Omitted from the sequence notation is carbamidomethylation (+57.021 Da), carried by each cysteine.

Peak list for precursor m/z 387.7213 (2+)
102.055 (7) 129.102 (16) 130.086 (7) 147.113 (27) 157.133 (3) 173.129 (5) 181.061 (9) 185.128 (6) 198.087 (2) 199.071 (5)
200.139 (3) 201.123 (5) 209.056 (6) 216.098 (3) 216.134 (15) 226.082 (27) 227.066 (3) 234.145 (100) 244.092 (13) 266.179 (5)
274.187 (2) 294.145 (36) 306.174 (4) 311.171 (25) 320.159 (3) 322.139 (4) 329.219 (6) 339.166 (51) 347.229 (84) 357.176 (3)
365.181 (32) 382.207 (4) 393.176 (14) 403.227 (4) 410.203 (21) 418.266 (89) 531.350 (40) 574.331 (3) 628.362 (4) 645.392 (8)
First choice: ENLALSK, 99%
Elemental formula: C33H59N9O12 | Theoretical neutral mass: 773.4283 Da | Precursor error: -0.3 ppm | Matched intensity: 77% | Bonds covered: 6 of 6 | Precursor neutral mass: 773.428 Da
Peak annotations:
102.06 a1
129.10 y1-H2O
130.09 y1-NH3
147.11 y1
157.13 LA-CO internal
185.13 LA internal
201.12 y4-NH3++
216.10 a2
216.13 y2-H2O
226.08 b2-H2O
227.07 b2-NH3
234.15 y2
244.09 b2
266.18 y5++
329.22 y3-H2O
339.17 b3-H2O
347.23 y3
357.18 b3
410.20 b4-H2O
418.27 y4
531.35 y5
628.36 y6-NH3
645.39 y6

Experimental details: Sample conditions: run type: standard. The fragments were produced by HCD. The sample consists of synthetic peptides.